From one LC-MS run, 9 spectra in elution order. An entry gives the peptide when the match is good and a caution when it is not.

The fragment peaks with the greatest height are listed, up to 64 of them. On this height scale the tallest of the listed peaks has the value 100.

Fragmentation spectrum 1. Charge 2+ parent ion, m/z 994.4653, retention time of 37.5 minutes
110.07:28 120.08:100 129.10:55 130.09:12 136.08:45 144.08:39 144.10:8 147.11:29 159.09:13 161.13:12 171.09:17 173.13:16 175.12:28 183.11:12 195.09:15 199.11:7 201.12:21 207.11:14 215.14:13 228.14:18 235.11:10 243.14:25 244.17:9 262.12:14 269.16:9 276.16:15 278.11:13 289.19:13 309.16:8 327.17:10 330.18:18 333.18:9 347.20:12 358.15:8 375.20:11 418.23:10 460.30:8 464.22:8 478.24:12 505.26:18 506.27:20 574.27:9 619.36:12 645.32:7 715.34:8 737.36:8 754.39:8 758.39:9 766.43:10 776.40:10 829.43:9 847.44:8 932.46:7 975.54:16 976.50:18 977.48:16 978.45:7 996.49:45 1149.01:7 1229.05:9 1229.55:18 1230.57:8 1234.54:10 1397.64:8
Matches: no reliable match

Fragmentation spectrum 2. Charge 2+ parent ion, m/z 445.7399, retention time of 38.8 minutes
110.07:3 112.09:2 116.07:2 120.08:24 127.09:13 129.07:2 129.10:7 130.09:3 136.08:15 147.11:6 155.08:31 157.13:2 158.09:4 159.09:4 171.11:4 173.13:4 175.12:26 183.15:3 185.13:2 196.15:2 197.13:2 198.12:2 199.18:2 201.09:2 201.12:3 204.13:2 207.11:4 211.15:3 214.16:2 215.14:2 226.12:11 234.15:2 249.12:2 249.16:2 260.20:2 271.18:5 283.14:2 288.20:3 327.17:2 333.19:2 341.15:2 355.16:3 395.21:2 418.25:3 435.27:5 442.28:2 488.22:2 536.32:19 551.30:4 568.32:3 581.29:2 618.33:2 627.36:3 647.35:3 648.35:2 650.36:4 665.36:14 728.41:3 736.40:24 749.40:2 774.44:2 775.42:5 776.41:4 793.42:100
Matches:
- PGAETFLR (confidence 0.99)
Annotated peaks: 112.09 = imm. R-NH3, 120.08 = imm. F, 127.09 = a2, 129.07 = internal-GA, 155.08 = b2, 158.09 = y1-NH3, 175.12 = y1, 198.12 = a3, 201.09 = internal-AE, 226.12 = b3, 249.12 = internal-TF, 271.18 = y2-NH3, 288.20 = y2, 327.17 = a4, 355.16 = b4, 418.25 = y3-NH3, 435.27 = y3, 536.32 = y4, 647.35 = y5-H2O, 665.36 = y5, 736.40 = y6, 775.42 = y7-H2O, 793.42 = y7

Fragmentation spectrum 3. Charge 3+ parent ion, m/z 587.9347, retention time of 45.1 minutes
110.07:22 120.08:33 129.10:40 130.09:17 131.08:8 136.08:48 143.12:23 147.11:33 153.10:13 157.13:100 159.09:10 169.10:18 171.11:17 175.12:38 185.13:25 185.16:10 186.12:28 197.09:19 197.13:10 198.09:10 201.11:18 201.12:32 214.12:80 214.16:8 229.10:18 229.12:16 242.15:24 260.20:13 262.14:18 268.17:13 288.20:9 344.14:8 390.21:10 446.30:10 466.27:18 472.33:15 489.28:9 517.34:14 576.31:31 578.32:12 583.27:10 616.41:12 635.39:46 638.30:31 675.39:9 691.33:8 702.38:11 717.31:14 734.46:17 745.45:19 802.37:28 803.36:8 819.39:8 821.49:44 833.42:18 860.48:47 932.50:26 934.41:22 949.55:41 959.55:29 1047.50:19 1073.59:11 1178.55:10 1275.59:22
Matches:
- GTGLSEDFEEVSVQSR with a sodium ion in place of a proton (+21.982 Da) (unlocalised) (confidence 0.40)
- something else (confidence 0.60)
Annotated peaks: 120.08 = imm. F, 131.08 = a2, 175.12 = y1, 198.09 = b3-H2O, 390.21 = y3, 489.28 = y4, 576.31 = y5, 717.31 = y12^2+, 802.37 = y14^2+, 1178.55 = y10-NH3

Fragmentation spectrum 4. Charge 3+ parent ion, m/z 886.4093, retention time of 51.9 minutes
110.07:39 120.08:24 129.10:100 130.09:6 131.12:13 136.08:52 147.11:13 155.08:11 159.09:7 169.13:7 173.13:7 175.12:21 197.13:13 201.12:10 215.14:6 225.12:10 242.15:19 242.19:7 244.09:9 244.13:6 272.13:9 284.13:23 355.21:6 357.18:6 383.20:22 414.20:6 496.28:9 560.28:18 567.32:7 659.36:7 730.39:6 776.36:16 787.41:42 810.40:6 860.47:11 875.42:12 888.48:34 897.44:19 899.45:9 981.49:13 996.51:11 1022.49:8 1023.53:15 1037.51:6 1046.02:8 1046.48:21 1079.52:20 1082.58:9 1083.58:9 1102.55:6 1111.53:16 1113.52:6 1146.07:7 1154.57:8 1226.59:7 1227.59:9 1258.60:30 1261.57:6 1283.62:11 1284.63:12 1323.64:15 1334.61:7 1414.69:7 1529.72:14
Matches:
- SSEKDDDKPAFNPFGFVTDNPSSR (confidence 0.90)
Annotated peaks: 120.08 = imm. F, 175.12 = y1, 414.20 = b4-H2O, 560.28 = y5, 776.36 = y7, 875.42 = y8, 1022.49 = y9, 1079.52 = y10, 1113.52 = y20^2+, 1226.59 = y11, 1227.59 = y11 M+1, 1323.64 = y12

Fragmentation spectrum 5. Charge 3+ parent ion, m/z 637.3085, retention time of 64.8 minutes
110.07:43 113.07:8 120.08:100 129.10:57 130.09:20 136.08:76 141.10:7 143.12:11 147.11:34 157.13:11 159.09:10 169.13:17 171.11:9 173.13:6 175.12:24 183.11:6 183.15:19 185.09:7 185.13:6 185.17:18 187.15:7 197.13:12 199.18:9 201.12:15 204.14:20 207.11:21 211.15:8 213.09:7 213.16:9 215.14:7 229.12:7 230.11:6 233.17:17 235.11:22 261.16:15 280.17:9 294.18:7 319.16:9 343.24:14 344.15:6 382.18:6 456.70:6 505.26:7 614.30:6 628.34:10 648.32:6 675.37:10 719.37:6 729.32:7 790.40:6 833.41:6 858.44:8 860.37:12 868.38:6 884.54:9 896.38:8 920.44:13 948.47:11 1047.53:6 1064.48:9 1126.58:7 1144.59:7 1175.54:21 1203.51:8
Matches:
- AYFLVLDDIMDNSHTR (confidence 0.90)
Annotated peaks: 110.07 = imm. H, 120.08 = imm. F, 136.08 = imm. Y, 175.12 = y1, 235.11 = b2, 344.15 = internal-LDD, 382.18 = b3, 614.30 = y5, 860.37 = y7, 1203.51 = y10

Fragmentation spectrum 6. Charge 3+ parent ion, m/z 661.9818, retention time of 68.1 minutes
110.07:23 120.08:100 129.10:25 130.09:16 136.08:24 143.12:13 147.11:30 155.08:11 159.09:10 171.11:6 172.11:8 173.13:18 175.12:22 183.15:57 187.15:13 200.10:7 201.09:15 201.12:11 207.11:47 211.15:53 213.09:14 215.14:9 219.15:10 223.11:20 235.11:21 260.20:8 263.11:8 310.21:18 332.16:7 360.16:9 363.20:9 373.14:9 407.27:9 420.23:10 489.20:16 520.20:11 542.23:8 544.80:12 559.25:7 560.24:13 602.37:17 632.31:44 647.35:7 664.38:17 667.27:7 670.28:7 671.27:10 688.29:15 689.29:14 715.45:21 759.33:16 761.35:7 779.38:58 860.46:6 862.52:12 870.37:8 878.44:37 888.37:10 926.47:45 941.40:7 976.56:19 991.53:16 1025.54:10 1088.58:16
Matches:
- QAPDFEAEAVFDQEFIK (confidence 0.99)
Annotated peaks: 120.08 = imm. F, 129.10 = y1-H2O, 130.09 = y1-NH3, 147.11 = y1, 172.11 = a2, 200.10 = b2, 260.20 = y2, 360.16 = internal-PDF, 373.14 = internal-DQE, 407.27 = y3, 489.20 = internal-PDFE, 520.20 = internal-FDQE, 542.23 = b5-NH3, 559.25 = b5, 560.24 = internal-PDFEA, 647.35 = y5-NH3, 670.28 = b6-H2O, 671.27 = b6-NH3, 688.29 = b6, 759.33 = b7, 870.37 = b8-H2O, 888.37 = b8, 926.47 = y7, 941.40 = b9-H2O, 1025.54 = y8

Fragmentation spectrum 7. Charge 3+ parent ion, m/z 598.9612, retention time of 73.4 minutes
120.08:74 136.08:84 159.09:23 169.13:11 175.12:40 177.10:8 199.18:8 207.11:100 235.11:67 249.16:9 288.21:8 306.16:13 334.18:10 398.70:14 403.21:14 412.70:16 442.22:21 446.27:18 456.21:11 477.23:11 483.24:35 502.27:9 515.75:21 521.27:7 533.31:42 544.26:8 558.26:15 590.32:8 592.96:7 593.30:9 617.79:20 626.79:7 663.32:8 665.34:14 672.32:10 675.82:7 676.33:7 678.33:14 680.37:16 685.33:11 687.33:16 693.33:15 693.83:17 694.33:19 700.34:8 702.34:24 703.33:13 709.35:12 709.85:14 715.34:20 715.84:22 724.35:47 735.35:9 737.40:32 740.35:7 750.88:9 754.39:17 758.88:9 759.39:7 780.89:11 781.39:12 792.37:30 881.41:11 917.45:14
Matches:
- AYLPVIESFGFSGTLR plus a calcium ion in place of two protons (+37.947 Da), site not determined (confidence 0.90)
Annotated peaks: 120.08 = imm. F, 136.08 = imm. Y, 175.12 = y1, 207.11 = a2, 235.11 = b2, 288.21 = y2, 446.27 = y4, 483.24 = y13^3+, 533.31 = y5, 592.96 = p-H2O^3+, 593.30 = p-H2O^3+ M+1, 675.82 = y12^2+, 676.33 = y12^2+ M+1, 680.37 = y6, 715.34 = y13-H2O^2+, 715.84 = y13-NH3^2+, 724.35 = y13^2+, 737.40 = y7, 780.89 = y14^2+, 781.39 = y14^2+ M+1

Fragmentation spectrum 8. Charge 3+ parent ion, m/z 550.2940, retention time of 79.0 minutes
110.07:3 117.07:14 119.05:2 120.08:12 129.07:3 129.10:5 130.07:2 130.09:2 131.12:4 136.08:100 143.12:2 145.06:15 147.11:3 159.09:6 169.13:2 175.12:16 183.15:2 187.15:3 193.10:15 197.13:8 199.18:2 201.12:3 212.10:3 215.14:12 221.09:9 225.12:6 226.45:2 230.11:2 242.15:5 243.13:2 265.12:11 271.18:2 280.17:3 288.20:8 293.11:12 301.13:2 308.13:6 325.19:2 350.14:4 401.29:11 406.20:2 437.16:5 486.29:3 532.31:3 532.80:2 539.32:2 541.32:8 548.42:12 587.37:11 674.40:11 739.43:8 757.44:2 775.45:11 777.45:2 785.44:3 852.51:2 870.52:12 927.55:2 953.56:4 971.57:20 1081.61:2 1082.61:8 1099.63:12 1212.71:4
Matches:
- SGYELQTLT[Dehydrated]SWLLR (confidence 0.80)
- SGYELQT[Dehydrated]LTSWLLR (confidence 0.05)
- something else (confidence 0.15)
Annotated peaks for the first candidate: 117.07 = a2, 136.08 = imm. Y, 145.06 = b2, 159.09 = imm. W, 169.13 = internal-LT[Dehydrated]-CO, 175.12 = y1, 187.15 = internal-TL-CO, 193.10 = internal-GY-CO, 197.13 = internal-LT[Dehydrated], 212.10 = internal-QT-H2O, 215.14 = internal-TL, 221.09 = internal-GY, 225.12 = internal-EL-H2O, 230.11 = internal-QT, 242.15 = internal-LQ, 243.13 = internal-EL, 265.12 = internal-YE-CO, 271.18 = y2-NH3, 288.20 = y2, 293.11 = internal-YE, 308.13 = b3, 350.14 = internal-GYE, 401.29 = y3, 406.20 = internal-YEL, 437.16 = b4, 486.29 = y8^2+, 541.32 = y9-H2O^2+, 587.37 = y4, 674.40 = y5, 739.43 = y6-H2O, 757.44 = y6, 852.51 = y7-H2O, 870.52 = y7, 953.56 = y8-H2O, 971.57 = y8, 1081.61 = y9-H2O, 1082.61 = y9-NH3, 1099.63 = y9, 1212.71 = y10

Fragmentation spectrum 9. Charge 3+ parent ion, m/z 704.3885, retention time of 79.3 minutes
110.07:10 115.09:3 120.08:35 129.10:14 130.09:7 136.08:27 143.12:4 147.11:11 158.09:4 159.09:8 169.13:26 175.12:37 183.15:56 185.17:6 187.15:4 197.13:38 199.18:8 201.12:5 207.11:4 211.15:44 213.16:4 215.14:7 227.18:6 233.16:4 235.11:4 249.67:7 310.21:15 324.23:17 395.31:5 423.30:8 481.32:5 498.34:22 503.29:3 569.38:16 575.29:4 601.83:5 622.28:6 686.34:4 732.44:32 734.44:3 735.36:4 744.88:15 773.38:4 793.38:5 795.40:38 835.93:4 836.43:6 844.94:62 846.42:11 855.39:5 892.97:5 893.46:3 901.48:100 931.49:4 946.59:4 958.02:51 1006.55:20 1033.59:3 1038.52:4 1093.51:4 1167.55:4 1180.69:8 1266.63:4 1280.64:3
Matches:
- VPIIVTGNDFSTLYAPLIR and a sodium ion in place of a proton (+21.982 Da), position not fixed by the fragments (confidence 0.90)
Annotated peaks: 120.08 = imm. F, 136.08 = imm. Y, 158.09 = y1-NH3, 169.13 = a2, 175.12 = y1, 183.15 = internal-PI-CO, 185.17 = internal-IV-CO, 187.15 = internal-TL-CO, 197.13 = b2, 199.18 = internal-II-CO, 201.12 = internal-VT, 207.11 = internal-FS-CO, 211.15 = internal-PI, 213.16 = internal-IV, 215.14 = internal-TL, 227.18 = internal-II, 235.11 = internal-FS, 249.67 = y4^2+, 310.21 = b3, 324.23 = internal-PII, 395.31 = a4, 423.30 = b4, 481.32 = y4-NH3, 498.34 = y4, 569.38 = y5, 732.44 = y6, 744.88 = y13^2+, 795.40 = y14^2+, 835.93 = y15-H2O^2+, 836.43 = y15-NH3^2+, 844.94 = y15^2+, 892.97 = y16-NH3^2+, 901.48 = y16^2+, 931.49 = b9, 958.02 = y17^2+, 1006.55 = y18^2+, 1180.69 = y10

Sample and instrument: Digested with trypsin. The spectra were recorded with HCD fragmentation.